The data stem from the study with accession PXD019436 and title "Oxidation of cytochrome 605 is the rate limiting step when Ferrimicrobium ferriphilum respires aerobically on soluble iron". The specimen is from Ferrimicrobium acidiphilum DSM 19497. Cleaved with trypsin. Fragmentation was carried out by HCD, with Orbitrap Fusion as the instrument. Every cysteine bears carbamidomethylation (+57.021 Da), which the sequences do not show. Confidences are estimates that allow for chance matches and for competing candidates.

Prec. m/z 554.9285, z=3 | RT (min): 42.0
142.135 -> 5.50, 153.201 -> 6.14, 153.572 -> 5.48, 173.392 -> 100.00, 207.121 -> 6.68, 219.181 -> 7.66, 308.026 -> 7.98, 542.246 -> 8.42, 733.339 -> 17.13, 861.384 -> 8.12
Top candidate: DETTIIEGAGDDADIK 60%; else another sequence or form 40%
Precursor neutral mass: 1661.764 Da
Marked peaks:
  542.246 b5-H2O
  733.339 y7
  861.384 y9